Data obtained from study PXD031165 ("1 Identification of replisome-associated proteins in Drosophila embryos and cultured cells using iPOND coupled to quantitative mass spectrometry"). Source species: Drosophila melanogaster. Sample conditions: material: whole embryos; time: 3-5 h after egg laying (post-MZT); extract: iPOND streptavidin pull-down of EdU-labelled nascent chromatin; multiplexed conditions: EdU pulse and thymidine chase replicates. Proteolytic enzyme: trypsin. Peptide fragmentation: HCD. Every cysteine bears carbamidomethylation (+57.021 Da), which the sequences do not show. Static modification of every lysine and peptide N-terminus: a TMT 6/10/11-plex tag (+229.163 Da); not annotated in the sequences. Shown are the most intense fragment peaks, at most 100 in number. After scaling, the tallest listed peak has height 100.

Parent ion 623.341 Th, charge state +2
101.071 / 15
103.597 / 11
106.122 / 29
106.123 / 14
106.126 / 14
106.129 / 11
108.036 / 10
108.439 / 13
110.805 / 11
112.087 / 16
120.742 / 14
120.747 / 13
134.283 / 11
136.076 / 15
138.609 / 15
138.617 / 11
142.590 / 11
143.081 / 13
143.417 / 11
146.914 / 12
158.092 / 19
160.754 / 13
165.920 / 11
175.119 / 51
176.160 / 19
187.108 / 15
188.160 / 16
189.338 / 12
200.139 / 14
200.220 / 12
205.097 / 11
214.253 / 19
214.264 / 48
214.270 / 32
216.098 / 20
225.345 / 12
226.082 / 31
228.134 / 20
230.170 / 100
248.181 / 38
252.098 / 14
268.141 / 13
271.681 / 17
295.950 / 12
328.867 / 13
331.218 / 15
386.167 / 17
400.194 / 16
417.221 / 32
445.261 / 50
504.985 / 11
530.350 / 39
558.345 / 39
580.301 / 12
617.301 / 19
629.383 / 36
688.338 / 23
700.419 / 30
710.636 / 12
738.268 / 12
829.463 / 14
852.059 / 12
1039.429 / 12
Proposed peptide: TNIAAENQR (99%)
Mods: only the fixed ones
Chemical formula: C48[13C]4H89N16[15N]O18
Intensity explained: 42%
Observed mass: 1244.667 Da
Order not fixed by the main ion series: N7-Q8
Peak labels:
101.07  Q immonium
112.09  R-NH3 immonium
158.09  y_1-NH3
175.12  y_1
230.17  cleaved tag
331.22  b_1
386.17  AAEN internal
400.19  y_3-NH3
417.22  y_3
445.26  b_2
530.35  a_3
558.35  b_3
617.30  y_5
629.38  b_4
688.34  y_6
700.42  b_5
829.46  b_6